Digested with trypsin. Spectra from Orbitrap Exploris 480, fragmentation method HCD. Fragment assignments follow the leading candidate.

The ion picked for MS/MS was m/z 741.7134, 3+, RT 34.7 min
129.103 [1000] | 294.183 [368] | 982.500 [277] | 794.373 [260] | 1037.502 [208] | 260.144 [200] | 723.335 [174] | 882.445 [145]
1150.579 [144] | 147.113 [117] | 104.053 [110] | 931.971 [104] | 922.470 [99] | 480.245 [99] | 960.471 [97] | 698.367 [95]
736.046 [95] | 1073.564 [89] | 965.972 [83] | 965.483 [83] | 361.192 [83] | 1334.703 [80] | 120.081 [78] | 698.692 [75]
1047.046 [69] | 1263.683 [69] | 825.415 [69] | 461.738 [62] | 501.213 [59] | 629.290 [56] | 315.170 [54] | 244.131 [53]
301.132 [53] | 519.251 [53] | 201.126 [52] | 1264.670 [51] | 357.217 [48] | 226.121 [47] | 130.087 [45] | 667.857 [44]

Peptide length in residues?
Peptide length = 20 residues.

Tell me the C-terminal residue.
Lysine [K].

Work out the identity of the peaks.
104.053 Imm-M | 120.081 Imm-F | 129.103 y1-18 | 130.087 y1-17 | 147.113 y1 | 201.126 internal TV | 244.131 internal DK | 260.144 b2 | 294.183 y2 | 301.132 internal NW | 315.170 internal TVN | 357.217 internal IDK | 361.192 b3 | 461.738 y9^2+ | 480.245 y4 | 501.213 internal NWEA | 519.251 y10^2+ | 667.857 y13^2+ | 723.335 y7 | 736.046 precursor-17^3+ | 794.373 y8 | 825.415 y15^2+ | 882.445 y16^2+ | 922.470 y9 | 931.971 y17^2+ | 960.471 b8 | 965.483 b18^2+ | 982.500 y18^2+ | 1037.502 y10 | 1073.564 b9 | 1150.579 y11 | 1334.703 y13

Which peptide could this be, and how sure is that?
MKTVNWEAIIDKAGADADFK
Match confidence: very strong

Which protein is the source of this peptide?
NHLP leader peptide family natural product (C3Y92_15575, A0A4P6HMX9, Solidesulfovibrio carbinolicus), residues 1 to 20.